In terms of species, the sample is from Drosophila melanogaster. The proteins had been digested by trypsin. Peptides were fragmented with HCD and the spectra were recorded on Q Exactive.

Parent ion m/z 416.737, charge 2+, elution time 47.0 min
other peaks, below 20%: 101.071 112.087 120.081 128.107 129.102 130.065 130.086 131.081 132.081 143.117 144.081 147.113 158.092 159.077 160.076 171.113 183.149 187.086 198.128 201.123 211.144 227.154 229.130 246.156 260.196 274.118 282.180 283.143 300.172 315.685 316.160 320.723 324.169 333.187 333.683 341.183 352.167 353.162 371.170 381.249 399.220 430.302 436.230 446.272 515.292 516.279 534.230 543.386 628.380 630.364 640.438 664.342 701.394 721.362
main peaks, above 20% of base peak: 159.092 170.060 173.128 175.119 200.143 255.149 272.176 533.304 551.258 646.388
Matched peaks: 112.087 (imm R-NH3), 131.081 (internal SA-CO), 158.092 (y1-NH3), 159.077 (internal SA), 159.092 (imm W), 173.128 (internal LS-CO), 175.119 (y1), 201.123 (internal LS), 229.130 (y2-NH3), 246.156 (y2), 272.176 (a2), 300.172 (b2), 316.160 (y3-NH3), 333.187 (y3), 446.272 (y4), 515.292 (y5-H2O), 516.279 (y5-NH3), 533.304 (y5), 628.380 (y6-H2O), 646.388 (y6)
Best candidate: WLSISAR [99%]
PTMs: none
Molecular formula: C38H61N11O10
Theoretical neutral mass: 831.4603 Da
Explained intensity: 51%
Bonds covered: 6 of 6
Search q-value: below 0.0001
Observed mass: 831.459 Da